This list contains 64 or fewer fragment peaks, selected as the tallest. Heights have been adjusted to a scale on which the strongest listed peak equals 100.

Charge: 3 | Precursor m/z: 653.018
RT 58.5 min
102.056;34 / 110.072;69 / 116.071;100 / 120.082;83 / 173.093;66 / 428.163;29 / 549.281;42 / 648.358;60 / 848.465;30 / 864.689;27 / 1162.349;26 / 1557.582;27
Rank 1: (tmtpro)-EDVLSFIQSHNPLGP
Match confidence: fairly confident
Runners-up: none found
Mods: a TMTpro tag on the N-terminus
Elemental formula: C82[13C]7H138N20[15N]2O27
Share of listed intensity explained: 82%
Bonds covered: 5 of 14
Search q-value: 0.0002
Source protein: Cap-specific mRNA (nucleoside-2'-O-)-methyltransferase 1 (Cmtr1, Q9DBC3)
Neutral mass: 1956.032 Da
Stretches of unproven order: E1-D2, L4-S5, F6-L13
Fragment matches: 102.056 -> Imm-E, 110.072 -> Imm-H, 116.071 -> y1, 120.082 -> Imm-F, 173.093 -> y2, 549.281 -> b2, 648.358 -> b3, 848.465 -> b5

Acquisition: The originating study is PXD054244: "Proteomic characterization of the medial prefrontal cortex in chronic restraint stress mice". Material from Mus musculus was analysed. Sample conditions: material: medial prefrontal cortex. Proteolytic enzyme: trypsin. Instrument = Orbitrap Fusion Lumos.